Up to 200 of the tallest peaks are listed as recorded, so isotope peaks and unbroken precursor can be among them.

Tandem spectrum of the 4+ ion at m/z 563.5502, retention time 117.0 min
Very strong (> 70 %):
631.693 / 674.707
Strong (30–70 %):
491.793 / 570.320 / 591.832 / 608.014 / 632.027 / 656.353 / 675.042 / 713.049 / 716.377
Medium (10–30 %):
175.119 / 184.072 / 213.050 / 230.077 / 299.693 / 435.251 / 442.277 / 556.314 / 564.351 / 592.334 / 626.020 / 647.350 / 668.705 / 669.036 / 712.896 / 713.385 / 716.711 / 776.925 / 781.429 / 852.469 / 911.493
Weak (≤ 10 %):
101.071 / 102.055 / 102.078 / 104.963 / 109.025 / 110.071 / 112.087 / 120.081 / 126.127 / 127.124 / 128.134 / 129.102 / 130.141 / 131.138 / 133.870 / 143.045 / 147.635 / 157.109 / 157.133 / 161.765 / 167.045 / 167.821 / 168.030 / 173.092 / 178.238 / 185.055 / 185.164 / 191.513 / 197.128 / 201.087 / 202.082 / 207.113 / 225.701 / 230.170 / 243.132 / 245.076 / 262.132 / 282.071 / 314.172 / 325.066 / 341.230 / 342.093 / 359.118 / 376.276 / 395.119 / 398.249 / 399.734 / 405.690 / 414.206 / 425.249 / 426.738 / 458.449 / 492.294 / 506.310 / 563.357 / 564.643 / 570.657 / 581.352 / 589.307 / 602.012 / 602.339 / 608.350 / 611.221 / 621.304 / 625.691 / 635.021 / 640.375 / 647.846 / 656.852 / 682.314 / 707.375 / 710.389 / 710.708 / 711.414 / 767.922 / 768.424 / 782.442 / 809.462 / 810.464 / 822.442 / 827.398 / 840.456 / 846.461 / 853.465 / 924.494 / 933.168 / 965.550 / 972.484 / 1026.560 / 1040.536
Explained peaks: 175.119 (y1), 442.277 (y4), 299.693 (y5^2), 399.734 (y7^2), 435.251 (y8^2), 491.793 (y9^2), 556.314 (y10^2), 591.832 (y11^2), 656.353 (y12^2), 712.896 (y13^2), 776.925 (y14^2), 570.320 (y15^3), 608.014 (y16^3), 631.693 (y17^3), 674.707 (y18^3), 713.049 (y19^3), 230.077 (b2), 359.118 (b3), 827.398 (b7), 414.206 (b7^2), 157.109 (y1-H2O), 425.249 (y4-NH3), 581.352 (y5-NH3), 710.389 (y6-NH3), 781.429 (y7-NH3), 852.469 (y8-NH3), 426.738 (y8-NH3^2), 965.550 (y9-NH3), 647.350 (y12-H2O^2), 767.922 (y14-H2O^2), 846.461 (y15-NH3^2), 213.050 (b2-NH3), 342.093 (b3-NH3), 682.314 (b6-NH3), 405.690 (b7-NH3^2), 202.082 (a2), 173.092 (EA-CO internal), 201.087 (EA internal), 243.132 (LE internal), 245.076 (DE internal), 314.172 (EAL internal), 341.230 (ALR internal), 398.249 (LRQ internal), 101.071 (Q immonium), 102.055 (E immonium), 112.087 (R-NH3 immonium), 126.127 (reporter ion), 127.124 (reporter ion), 128.134 (reporter ion), 130.141 (reporter ion), 131.138 (reporter ion), 492.294 (y9^2 13C), 570.657 (y15^3 13C), 592.334 (y11^2 13C), 608.350 (y16^3 13C), 632.027 (y17^3 13C), 647.846 (y12-H2O^2 13C), 656.852 (y12^2 13C), 675.042 (y18^3 13C), 713.385 (y19^3 13C), 768.424 (y14-H2O^2 13C), 853.465 (y8-NH3 13C)
Match: NDEALRQLEAELAAERPGLR
Chance of being right: 99%
Calculated monoisotopic mass: 2250.1717 Da; Error: +0.0 ppm; Share of listed intensity explained: 72%; Cleavages seen: 16 of 19; From protein: Sepiapterin reductase (SPR, A0ABI7XKL8); Location: 49-68; Neutral mass: 2250.172 Da; Order not shown by the fragments: A14-E15, P17-L19

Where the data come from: Sample origin: Felis catus. The sample: material: kidney medulla. Enzyme used for proteolysis: trypsin. Instrument = Orbitrap Fusion Lumos.